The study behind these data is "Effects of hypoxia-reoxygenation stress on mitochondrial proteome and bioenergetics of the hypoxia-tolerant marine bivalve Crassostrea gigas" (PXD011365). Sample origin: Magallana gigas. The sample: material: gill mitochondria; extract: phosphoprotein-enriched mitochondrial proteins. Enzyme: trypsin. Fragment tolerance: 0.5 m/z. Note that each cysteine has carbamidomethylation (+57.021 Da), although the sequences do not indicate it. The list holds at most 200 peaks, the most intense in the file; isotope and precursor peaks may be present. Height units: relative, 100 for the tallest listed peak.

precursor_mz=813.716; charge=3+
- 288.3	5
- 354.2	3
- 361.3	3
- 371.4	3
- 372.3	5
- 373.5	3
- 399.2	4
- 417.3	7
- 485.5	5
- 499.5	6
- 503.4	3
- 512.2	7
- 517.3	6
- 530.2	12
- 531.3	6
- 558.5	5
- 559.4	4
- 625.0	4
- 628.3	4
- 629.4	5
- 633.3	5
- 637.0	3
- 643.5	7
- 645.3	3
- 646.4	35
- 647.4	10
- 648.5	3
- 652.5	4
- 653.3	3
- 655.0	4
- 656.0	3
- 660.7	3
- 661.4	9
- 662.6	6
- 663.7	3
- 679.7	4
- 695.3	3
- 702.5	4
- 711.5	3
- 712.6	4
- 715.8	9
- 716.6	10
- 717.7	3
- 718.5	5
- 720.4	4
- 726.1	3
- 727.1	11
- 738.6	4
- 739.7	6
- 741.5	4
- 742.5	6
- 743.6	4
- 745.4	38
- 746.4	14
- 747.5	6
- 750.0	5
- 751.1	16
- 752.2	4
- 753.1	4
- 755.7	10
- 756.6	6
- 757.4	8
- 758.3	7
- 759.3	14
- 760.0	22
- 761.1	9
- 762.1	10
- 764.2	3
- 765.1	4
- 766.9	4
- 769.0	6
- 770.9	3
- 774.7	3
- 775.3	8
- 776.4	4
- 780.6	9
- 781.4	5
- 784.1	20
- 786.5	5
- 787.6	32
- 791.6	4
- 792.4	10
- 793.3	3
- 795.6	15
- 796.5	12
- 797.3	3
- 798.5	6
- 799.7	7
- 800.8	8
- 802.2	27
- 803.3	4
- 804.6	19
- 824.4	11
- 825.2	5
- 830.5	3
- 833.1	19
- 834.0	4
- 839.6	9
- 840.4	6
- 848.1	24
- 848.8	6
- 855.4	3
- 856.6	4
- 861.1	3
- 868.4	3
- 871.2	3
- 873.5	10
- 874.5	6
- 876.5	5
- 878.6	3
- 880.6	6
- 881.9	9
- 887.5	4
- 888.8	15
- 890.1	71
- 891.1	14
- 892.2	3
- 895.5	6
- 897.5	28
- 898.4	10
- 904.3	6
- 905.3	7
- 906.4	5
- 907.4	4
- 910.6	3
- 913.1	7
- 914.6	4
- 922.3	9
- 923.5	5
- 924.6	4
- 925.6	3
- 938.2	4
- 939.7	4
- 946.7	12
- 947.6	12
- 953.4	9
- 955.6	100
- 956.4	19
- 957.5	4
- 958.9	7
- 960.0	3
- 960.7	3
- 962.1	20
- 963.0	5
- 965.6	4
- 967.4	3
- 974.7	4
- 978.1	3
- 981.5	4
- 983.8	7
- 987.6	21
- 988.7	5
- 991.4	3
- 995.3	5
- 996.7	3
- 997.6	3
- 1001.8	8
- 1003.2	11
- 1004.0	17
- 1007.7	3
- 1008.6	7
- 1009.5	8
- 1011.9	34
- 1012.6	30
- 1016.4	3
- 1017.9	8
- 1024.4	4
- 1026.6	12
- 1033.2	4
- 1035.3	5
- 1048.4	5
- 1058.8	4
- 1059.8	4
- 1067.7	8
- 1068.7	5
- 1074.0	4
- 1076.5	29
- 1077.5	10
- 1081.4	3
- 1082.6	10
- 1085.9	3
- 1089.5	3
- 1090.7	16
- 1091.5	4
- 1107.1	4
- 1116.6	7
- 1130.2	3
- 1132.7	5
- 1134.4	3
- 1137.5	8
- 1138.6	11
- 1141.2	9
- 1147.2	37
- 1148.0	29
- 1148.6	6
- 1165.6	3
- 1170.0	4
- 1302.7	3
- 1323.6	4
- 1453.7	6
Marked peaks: 517.3 = y4+; 646.4 = y5+ +E; 745.4 = y6+ +V; 873.5 = y7+ +Q; 987.6 = y8+ +N; 1116.6 = y9+ +E; 1302.7 = y11+ +GE; 715.8 = y12++ +K; 759.3 = y13++ +S; 833.1 = y14++ +F; 890.1 = y15++ +N; 955.6 = y16++ +M; 1011.9 = y17++ +L; 1076.5 = y18++ +E; 1141.2 = y19++ +E; 288.3 = b3+ +TGE; 417.3 = b4+ +E; 530.2 = b5+ +L; 661.4 = b6+ +M; 775.3 = b7+ +N; 922.3 = b8+ +F; 1009.5 = b9+ +S; 1137.5 = b10+ +K; 1323.6 = b12+ +GE; 727.1 = b13++ +E; 784.1 = b14++ +N; 848.1 = b15++ +Q; 897.5 = b16++ +V; 962.1 = b17++ +E; 1026.6 = b18++ +E; 1090.7 = b19++ +Q; 1147.2 = b20++ +I; 1003.2 = y17-H2O++; 531.3 = b5+ iso1; 647.4 = y5+ iso1; 746.4 = y6+ iso1; 776.4 = b7+ iso1; 874.5 = y7+ iso1; 923.5 = b8+ iso1; 988.7 = y8+ iso1
Best match: TGEELMNFSKGEENQVEEQIK (near certain)
Chemical formula: C102H163N27O40S
Calculated mass: 2438.1271 Da
Bonds covered: 18 of 20
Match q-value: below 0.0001
Measured neutral mass: 2438.126 Da